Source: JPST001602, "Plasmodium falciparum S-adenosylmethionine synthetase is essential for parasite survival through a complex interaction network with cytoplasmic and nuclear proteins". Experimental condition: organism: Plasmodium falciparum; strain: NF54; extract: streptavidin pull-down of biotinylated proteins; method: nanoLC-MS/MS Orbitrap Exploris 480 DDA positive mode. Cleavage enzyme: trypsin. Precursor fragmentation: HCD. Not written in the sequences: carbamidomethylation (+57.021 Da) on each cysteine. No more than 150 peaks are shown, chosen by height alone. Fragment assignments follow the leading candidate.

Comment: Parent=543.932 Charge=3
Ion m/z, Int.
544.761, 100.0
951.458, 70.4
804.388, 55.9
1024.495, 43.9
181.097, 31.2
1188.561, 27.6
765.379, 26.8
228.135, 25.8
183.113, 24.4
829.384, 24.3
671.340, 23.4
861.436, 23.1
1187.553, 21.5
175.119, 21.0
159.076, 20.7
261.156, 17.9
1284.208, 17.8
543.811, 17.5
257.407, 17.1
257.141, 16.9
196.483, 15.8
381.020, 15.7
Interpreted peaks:
y2	261.16
y7	861.44
y8	1024.50
y9	1187.55
b2	228.14
y9 13C	1188.56
Best hit: INNTYYEDDKINK
Probability correct: 90%
Close rivals: nothing close
Chemical formula: C71H108N18O26
Calculated monoisotopic mass: 1628.7682 Da
Matched intensity: 24%
Bonds covered: 5 of 12
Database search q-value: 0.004